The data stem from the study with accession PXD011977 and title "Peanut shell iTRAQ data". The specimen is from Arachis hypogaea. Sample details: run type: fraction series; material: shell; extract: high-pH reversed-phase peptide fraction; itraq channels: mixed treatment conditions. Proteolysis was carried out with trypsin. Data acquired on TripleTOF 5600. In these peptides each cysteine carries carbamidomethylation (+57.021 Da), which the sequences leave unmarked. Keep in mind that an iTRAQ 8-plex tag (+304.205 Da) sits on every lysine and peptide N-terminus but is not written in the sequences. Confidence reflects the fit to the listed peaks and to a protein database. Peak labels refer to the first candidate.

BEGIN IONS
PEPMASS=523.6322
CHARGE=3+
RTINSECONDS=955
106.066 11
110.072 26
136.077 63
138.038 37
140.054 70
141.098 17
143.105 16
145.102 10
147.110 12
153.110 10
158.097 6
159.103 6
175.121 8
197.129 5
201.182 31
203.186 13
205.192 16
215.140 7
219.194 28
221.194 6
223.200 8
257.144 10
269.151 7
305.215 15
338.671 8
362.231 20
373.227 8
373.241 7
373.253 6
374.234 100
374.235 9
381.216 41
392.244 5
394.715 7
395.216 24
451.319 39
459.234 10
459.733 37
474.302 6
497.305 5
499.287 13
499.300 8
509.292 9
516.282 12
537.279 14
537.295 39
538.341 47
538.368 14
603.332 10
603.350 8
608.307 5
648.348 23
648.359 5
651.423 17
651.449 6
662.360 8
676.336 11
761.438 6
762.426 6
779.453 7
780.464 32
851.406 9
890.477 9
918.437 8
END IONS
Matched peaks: 451.319 is y1; 538.341 is y2; 780.464 is y4; 676.336 is b3; 499.287 is b2-NH3; 648.348 is a3; 305.215 is whole tag
Proposed peptide: NPCLIESK
How sure: 0.85
Mods: only the fixed ones
Calculated mass: 1567.8853 Da
Mass error: -6.7 ppm
Cleavages seen: 4 of 7
Source protein: Protein FAR1-RELATED SEQUENCE (Ahy_A05g024193, A0A445D5C3)
Order not fixed by the main ion series: N1-C3, I5-E6